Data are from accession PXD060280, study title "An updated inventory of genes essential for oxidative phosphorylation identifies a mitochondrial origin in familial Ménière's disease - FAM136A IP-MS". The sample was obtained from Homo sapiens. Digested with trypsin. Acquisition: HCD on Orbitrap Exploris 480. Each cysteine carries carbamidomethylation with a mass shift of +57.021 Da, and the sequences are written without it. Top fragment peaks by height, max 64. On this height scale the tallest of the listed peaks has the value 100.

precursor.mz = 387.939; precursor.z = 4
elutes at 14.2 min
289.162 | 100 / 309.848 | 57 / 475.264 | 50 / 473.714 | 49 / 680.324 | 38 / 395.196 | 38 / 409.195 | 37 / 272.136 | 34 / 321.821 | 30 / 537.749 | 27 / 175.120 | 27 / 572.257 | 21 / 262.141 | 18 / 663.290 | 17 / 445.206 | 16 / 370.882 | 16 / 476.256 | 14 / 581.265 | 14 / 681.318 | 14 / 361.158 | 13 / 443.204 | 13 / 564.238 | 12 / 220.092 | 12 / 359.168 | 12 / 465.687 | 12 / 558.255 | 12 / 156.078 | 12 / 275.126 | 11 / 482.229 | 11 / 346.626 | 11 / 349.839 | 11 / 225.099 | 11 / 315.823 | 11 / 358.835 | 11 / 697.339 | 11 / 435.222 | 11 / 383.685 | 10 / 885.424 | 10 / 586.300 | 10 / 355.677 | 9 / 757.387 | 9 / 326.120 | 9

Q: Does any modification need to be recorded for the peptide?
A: No modification to report.

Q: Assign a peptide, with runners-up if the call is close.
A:
1) GGRQGSHHEQSVNR 0.99

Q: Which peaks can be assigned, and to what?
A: 175.12 = y1+; 225.10 = int SH; 272.14 = b6++; 275.13 = int HH; 289.16 = y2+; 358.84 = b10+++; 359.17 = b10+++ 13C; 383.69 = prec-NH3++++; 409.20 = b8++; 435.22 = y7++; 473.71 = b9++; 475.26 = y4+; 537.75 = b10++; 572.26 = b11-H2O++; 581.27 = b11++; 586.30 = y5-NH3+; 663.29 = b7-NH3+; 680.32 = b7+

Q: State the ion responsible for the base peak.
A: Peak at m/z 289.162, assigned y2+: the last 2 residues (NR), charge 1+.

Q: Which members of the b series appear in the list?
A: b6, b7, b8, b9, b10 and b11.

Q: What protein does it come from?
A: Filaggrin (FLG, P20930), residues 525 to 538.